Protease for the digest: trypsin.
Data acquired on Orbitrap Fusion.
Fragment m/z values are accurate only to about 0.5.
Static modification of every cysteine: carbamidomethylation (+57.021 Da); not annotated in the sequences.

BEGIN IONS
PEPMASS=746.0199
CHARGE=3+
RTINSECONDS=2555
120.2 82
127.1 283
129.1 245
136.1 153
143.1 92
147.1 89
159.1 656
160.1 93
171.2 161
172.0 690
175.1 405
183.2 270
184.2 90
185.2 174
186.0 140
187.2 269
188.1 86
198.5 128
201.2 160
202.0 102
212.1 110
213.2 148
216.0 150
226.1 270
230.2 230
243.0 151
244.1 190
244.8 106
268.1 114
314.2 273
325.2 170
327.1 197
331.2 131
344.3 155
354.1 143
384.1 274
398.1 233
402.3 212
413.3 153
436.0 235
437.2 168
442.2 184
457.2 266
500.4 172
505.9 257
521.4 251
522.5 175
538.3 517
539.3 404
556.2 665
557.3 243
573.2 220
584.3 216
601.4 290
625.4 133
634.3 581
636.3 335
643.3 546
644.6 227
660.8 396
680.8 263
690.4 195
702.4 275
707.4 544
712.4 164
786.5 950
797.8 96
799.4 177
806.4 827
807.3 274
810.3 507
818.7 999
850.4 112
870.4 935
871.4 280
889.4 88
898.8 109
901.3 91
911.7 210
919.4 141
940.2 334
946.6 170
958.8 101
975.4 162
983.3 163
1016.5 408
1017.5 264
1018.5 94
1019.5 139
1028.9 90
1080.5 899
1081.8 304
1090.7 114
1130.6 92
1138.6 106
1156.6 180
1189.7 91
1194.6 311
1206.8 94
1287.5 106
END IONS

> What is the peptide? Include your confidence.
{"GNADGWPDTKNPLYADAM[+15.9949]KR": "99%"}

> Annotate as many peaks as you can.
175.1 y1
521.4 y4
636.3 y5
707.4 y6
870.4 y7
1080.5 y9
1194.6 y10
712.4 y12 2+
818.7 y14 2+
911.7 y15 2+
940.2 y16 2+
172.0 b2
243.0 b3
1156.6 b11
398.1 b5-NH3
584.3 b6-NH3
136.1 imm Y
159.1 imm W
871.4 y7 isotope

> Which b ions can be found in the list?
b2, b3 and b11.

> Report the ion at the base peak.
It is y14 2+ at m/z 818.7: the last 14 residues (PDTKNPLYADAMKR), charge 2+.

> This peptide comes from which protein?
Beta-ketoadipyl CoA thiolase (MSMEG_5273, A0R2Y1), residues 126 to 145.

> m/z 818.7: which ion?
The peak at m/z 818.7 is assigned to y14 2+, which represents the last 14 residues (PDTKNPLYADAMKR), charge 2+.